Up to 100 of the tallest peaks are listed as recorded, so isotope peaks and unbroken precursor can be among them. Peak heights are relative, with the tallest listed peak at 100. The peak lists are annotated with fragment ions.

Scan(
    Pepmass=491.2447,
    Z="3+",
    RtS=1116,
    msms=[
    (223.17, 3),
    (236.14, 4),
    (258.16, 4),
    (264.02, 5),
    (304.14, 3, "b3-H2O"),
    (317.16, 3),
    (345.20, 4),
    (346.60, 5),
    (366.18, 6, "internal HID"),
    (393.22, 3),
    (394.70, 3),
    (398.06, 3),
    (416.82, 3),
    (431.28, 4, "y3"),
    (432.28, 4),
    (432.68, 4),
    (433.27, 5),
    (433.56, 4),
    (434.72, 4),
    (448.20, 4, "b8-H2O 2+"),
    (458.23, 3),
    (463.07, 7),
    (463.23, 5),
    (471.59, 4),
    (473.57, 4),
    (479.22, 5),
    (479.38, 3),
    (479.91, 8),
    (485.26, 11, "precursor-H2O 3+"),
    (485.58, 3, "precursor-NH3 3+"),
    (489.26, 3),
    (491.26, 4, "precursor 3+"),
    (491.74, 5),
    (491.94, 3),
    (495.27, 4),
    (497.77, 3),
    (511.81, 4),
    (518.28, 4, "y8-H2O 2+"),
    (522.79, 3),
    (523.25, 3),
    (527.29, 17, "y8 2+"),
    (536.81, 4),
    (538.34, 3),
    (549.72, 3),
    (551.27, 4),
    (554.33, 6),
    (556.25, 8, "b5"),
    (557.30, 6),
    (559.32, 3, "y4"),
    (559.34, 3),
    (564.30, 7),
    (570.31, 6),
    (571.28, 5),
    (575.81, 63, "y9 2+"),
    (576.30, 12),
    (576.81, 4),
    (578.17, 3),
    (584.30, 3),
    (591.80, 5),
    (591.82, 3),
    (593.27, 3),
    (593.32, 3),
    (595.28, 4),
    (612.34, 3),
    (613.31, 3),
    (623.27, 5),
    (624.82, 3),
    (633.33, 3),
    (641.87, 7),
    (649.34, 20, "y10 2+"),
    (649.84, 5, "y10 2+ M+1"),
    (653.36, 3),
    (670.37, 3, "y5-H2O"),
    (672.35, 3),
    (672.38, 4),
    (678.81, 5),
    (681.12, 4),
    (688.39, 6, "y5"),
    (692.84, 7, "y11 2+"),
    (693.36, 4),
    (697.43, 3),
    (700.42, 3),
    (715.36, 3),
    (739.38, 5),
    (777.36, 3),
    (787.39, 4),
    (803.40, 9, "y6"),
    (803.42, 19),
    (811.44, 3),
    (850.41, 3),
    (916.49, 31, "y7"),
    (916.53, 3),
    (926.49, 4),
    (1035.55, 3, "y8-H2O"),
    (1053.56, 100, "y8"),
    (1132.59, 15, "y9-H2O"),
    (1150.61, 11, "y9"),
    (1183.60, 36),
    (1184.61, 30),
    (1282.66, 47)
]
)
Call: SSFPHIDEQQKR (0.99)
Modified residues: none | Calculated mass: 1470.7215 Da | Precursor mass error: -6.3 ppm | Share of listed intensity explained: 45% | Cleavages seen: 9 of 11 | Neutral mass: 1470.712 Da | Order taken from the database: Q10-R12

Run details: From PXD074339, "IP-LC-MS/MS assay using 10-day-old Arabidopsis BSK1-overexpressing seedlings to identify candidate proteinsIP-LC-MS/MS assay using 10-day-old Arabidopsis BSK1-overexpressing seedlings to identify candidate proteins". Sample source (organism): Arabidopsis thaliana. Recorded for this sample: material: seedlings; time: 10 days; extract: anti-GFP immunoprecipitation. The protein sample was treated with trypsin for digestion. Fragmentation was carried out by CID, with timsTOF Pro as the instrument.